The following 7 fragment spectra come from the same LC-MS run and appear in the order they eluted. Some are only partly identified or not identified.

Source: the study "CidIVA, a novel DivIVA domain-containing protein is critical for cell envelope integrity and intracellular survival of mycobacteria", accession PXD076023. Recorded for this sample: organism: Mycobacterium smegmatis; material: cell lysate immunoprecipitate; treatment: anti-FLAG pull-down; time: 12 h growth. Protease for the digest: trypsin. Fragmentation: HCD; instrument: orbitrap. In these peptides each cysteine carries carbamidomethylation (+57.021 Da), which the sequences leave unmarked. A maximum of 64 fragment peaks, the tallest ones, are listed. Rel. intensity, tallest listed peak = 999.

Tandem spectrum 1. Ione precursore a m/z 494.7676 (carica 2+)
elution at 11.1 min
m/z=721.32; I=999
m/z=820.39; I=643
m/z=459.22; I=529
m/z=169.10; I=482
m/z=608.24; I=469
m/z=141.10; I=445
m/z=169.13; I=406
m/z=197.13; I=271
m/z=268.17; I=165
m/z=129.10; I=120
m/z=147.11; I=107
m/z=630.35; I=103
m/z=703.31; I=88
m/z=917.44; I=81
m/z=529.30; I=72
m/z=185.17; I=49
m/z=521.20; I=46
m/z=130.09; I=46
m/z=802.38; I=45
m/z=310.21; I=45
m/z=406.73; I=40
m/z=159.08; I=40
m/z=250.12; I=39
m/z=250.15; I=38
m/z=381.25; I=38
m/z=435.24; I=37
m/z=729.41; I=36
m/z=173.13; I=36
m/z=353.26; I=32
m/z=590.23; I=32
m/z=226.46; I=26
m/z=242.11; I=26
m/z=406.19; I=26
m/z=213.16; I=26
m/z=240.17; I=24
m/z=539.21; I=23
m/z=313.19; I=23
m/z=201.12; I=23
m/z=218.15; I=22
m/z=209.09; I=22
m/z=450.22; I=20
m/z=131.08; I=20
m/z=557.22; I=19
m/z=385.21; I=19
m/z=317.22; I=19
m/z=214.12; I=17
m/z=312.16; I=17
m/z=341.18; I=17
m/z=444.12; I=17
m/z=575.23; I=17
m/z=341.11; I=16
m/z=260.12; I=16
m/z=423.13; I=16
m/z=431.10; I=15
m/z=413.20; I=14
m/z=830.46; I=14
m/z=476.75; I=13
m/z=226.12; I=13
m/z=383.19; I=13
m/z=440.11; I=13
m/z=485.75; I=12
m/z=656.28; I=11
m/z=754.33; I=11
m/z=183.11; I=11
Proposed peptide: TGTVTPDVAK
Posterior probability: 0.90
Next best: none
Cleavages seen: 7 of 9 | Observed mass: 987.521 Da
Peak assignments: 129.10: y1-H2O, 147.11: y1, 630.35: y6, 529.30: y5, 130.09: y1-NH3, 406.73: y8-H2O²⁺, 159.08: b2, 435.24: y9-H2O²⁺, 729.41: y7, 242.11: b3-H2O, 201.12: y2-NH3, 218.15: y2, 131.08: a2, 317.22: y3, 341.18: b4-H2O, 260.12: b3, 830.46: y8

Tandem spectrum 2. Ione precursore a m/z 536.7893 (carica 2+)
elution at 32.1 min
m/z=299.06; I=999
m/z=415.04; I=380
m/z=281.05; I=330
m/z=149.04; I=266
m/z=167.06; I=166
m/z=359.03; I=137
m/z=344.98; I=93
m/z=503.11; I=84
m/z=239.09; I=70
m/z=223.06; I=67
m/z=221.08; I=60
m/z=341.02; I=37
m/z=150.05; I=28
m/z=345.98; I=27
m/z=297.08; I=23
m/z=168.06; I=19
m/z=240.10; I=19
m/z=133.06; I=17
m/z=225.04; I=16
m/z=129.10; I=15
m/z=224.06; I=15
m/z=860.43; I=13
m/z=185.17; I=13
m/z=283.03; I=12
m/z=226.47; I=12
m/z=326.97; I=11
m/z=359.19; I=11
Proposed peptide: VIALDMAPDK
Posterior probability: 0.50
Next best: another sequence or form (confidence 0.50)
Observed mass: 1071.564 Da
Peak assignments: 129.10: y1-H2O, 860.43: y8, 185.17: a2, 359.19: y3

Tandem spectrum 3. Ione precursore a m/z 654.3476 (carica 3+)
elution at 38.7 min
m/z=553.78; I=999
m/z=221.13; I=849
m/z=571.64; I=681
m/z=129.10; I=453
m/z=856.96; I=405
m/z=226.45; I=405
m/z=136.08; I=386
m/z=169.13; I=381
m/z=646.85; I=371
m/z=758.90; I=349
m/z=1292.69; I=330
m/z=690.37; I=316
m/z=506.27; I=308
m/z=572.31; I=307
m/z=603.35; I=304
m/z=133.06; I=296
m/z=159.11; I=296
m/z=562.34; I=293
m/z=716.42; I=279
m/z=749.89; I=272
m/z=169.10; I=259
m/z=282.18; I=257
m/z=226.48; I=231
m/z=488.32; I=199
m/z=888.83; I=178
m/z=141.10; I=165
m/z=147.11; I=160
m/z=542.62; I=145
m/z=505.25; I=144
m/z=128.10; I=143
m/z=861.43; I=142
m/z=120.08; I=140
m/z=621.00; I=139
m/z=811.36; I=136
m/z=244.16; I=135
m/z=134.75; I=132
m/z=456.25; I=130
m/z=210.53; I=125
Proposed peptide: not identified
Observed mass: 1960.021 Da

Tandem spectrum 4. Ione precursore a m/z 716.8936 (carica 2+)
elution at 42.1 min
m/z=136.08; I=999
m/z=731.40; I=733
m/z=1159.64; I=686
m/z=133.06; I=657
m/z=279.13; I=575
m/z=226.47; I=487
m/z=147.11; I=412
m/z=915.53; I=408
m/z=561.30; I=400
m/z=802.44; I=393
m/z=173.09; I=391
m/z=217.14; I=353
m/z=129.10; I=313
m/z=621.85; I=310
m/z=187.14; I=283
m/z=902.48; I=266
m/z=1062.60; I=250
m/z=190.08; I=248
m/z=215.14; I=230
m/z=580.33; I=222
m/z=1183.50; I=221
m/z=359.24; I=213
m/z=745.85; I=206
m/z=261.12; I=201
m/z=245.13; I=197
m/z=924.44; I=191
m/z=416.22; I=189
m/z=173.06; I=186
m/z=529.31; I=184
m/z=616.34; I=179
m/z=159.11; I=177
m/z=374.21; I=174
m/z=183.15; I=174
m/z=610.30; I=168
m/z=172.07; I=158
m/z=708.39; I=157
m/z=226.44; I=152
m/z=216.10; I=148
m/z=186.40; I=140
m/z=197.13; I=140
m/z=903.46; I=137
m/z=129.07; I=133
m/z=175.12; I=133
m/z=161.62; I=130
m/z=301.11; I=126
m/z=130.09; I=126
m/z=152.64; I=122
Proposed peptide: TATPFTATILGSPR
Posterior probability: 0.95
Next best: none
Cleavages seen: 7 of 13 | Observed mass: 1431.773 Da
Peak assignments: 1159.64: y11, 915.53: y9, 173.09: b2, 621.85: y12-H2O²⁺, 1062.60: y10, 580.33: y11²⁺, 416.22: y4, 529.31: y5, 708.39: prec-NH3²⁺, 175.12: y1
Likely interfering peptide: DGQPLFHDESGYAGLSDIAR, 3+, precursor 716.67. Ions: 173.06: b2, 301.11: b3, 359.24: y3, 561.30: y5, 731.40: y7, 802.44: y8, 1183.50: b11

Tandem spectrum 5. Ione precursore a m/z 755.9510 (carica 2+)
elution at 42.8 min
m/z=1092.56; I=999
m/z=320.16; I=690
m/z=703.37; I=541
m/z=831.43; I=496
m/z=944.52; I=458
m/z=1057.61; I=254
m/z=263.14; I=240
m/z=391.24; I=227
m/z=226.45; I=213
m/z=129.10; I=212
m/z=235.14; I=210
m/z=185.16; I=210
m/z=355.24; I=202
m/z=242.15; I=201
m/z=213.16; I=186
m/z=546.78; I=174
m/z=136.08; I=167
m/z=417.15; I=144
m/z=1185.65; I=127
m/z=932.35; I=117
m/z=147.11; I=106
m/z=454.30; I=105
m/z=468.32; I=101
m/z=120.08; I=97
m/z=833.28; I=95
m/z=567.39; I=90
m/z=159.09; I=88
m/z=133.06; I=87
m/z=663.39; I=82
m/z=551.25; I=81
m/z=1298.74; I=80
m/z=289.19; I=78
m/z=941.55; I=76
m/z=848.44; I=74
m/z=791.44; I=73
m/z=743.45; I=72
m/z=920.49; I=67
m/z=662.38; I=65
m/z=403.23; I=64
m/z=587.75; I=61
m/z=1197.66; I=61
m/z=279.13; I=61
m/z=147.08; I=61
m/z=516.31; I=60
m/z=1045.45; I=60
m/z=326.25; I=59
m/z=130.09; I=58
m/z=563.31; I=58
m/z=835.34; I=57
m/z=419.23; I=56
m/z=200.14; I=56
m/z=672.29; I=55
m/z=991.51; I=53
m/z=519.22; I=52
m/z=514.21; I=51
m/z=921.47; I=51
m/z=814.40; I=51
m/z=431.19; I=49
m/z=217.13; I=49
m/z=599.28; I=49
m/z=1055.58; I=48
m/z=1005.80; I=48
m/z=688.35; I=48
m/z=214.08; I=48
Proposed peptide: VILQLIQPTSGSVR
Posterior probability: 0.90
Next best: none
Cleavages seen: 6 of 13 | Observed mass: 1509.887 Da
Peak assignments: 703.37: y7, 831.43: y8, 944.52: y9, 1057.61: y10, 185.16: a2, 213.16: b2, 1185.65: y11, 454.30: b4, 468.32: internal-ILQL, 567.39: b5, 1298.74: y12, 326.25: b3, 814.40: y8-NH3
Likely interfering peptide: VYGVPFADVSVTEK, 2+, precursor 755.89. Ions: 147.11: y1, 263.14: b2, 320.16: b3, 662.38: y6, 848.44: y8, 1092.56: y10

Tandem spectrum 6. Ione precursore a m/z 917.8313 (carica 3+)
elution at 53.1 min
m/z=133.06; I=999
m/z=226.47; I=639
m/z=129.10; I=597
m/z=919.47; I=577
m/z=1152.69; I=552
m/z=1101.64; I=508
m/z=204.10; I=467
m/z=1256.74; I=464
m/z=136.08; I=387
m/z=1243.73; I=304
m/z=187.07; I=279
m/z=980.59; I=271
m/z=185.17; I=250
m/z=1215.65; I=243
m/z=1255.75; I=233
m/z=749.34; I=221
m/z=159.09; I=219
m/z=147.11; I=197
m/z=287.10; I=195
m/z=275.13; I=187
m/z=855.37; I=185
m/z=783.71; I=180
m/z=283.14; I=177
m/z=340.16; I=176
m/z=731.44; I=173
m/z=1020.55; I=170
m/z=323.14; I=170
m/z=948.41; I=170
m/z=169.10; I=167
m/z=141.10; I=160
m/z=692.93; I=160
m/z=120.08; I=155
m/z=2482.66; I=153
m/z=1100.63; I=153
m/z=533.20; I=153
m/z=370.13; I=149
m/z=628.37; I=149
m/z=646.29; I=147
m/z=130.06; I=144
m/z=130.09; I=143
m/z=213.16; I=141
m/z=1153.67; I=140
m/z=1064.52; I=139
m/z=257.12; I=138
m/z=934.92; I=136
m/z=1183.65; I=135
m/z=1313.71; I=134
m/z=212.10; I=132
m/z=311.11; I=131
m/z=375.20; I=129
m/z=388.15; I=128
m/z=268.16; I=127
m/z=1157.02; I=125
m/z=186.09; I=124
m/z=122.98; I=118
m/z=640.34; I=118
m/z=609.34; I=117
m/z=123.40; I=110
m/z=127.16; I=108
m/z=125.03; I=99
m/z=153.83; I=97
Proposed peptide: no confident match
Observed mass: 2750.472 Da

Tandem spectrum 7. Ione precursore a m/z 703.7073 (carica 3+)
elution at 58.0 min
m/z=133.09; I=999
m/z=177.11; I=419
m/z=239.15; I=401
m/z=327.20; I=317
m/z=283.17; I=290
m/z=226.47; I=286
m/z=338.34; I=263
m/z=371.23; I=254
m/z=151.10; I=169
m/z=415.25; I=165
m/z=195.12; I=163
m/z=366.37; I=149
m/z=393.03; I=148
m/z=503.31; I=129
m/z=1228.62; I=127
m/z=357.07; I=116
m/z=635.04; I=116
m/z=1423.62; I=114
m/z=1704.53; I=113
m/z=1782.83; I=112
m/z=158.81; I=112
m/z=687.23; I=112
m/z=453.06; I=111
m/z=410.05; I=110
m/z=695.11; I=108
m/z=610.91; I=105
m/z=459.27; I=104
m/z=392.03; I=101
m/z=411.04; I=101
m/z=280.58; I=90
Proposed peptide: unidentified
Observed mass: 2108.100 Da